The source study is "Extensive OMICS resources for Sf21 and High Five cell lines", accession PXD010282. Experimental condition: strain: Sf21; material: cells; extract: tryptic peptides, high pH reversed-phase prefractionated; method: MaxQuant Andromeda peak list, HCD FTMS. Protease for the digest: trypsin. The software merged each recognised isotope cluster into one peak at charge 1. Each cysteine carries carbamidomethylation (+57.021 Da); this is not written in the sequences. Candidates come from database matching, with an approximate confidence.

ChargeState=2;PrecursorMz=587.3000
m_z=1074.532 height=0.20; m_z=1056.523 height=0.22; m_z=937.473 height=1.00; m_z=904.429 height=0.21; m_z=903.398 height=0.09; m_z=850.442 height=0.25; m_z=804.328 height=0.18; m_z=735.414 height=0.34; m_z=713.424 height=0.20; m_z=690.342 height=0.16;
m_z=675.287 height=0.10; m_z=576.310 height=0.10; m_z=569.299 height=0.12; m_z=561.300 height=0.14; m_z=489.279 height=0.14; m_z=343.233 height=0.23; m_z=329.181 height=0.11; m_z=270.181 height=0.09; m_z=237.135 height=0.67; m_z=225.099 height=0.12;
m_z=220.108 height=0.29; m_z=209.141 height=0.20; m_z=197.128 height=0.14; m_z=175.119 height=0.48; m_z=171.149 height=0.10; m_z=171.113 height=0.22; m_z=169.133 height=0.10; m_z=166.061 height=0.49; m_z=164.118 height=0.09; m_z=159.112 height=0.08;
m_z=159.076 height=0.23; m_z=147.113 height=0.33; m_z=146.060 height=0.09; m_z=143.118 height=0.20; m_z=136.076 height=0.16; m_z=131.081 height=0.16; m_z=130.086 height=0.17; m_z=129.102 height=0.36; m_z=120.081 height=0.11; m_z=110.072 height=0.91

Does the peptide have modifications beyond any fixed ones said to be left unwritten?
No, none to report.

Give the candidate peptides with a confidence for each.
VHSDFVAAATR [90%]

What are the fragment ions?
110.07  immonium H
120.08  immonium F
143.12  int VA-CO
171.11  int VA
175.12  y1
209.14  a2
225.10  int HS
237.14  b2
489.28  y5
735.41  y7
850.44  y8
937.47  y9
1056.52  y10-H2O
1074.53  y10

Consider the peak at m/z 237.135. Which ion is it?
m/z 237.135 represents b2, namely the first 2 residues (VH), charge 1+.

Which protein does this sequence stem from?
Clustered mitochondria protein homolog (LOC118269190, A0A9R0D4P0, Spodoptera frugiperda), residues 654 to 664 (not unique: other genes encoding it, 2).

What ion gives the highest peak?
The signal at m/z 937.473 is annotated y9: the last 9 residues (SDFVAAATR), charge 1+.

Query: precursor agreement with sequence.
The calculated value is m/z 587.3042, and the resulting error is -7.1 ppm.